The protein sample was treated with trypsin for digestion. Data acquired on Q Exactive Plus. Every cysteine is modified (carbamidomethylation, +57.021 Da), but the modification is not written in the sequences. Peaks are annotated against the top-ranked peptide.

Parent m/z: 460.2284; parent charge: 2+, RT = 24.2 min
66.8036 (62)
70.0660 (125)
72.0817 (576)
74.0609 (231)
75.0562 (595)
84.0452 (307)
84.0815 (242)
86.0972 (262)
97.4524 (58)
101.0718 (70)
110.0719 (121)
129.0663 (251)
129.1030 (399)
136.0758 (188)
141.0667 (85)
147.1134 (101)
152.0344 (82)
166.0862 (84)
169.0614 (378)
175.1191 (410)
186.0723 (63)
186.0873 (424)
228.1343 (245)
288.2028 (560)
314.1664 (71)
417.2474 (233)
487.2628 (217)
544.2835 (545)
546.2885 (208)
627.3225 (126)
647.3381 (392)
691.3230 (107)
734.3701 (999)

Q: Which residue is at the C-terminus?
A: Arginine (R)

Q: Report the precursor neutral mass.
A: 918.442 Da. Working: subtract the proton mass 1.00728 from the m/z, then multiply by 2.

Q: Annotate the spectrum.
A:
| m/z | ion |
|---|---|
| 175.12 | y_1 |
| 288.20 | y_2 |
| 417.25 | y_3 |
| 546.29 | y_4 |
| 647.34 | y_5 |
| 734.37 | y_6 |
| 186.09 | b_2 |
| 169.06 | b_2-17 |
| 74.06 | T immonium |
| 84.05 | E-18 immonium |
| 86.10 | L/I immonium |
| 101.07 | Q immonium |

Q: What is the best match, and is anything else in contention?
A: GQSTEEIR, confident

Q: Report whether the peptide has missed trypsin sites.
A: Missed cleavages: none.